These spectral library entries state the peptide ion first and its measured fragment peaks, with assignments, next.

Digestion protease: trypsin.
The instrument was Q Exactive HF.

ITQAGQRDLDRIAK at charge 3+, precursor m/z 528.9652
129.102 (100) <y1-18>
120.081 (25)
136.076 (22)
175.118 (20)
147.113 (15) <y1>
187.144 (13) <a2>
621.838 (12) <y11(2+)>
736.398 (11) <y13(2+)>
130.086 (10) <y1-17>
487.335 (10) <y4>
142.123 (10)
212.103 (10)
230.113 (10)
302.150 (9)
225.098 (9)
685.880 (9) <y12(2+)>
215.139 (9) <b2>
127.086 (8)
159.092 (8)
129.092 (8)
159.077 (8)
173.129 (8)
686.367 (8)
672.353 (8)
158.093 (7)
173.092 (7)
129.067 (7)
223.107 (7)
141.102 (7)
226.118 (6)
677.870 (6) <y12-17(2+) 13C>
183.148 (6)
380.189 (6)
155.081 (6)
186.088 (6)
216.135 (6)
571.273 (6)
586.328 (6) <y10(2+)>
169.096 (6)
1144.639 (6)
240.133 (6)
185.092 (5)
200.140 (5) <y2-18>
184.108 (5)
985.474 (5)
213.086 (5)
197.126 (5) <b2-18>
656.309 (5)
1103.747 (5)
244.168 (5) <y4(2+)>
156.077 (5)
169.133 (5)
141.066 (5)
429.249 (5)
171.077 (5)
221.103 (5)
130.065 (5)
677.367 (5) <y12-17(2+)>
235.119 (5)
201.122 (5) <y2-17>
757.375 (5)
145.097 (5)
218.150 (5) <y2>
361.199 (5)
Confidence: 99%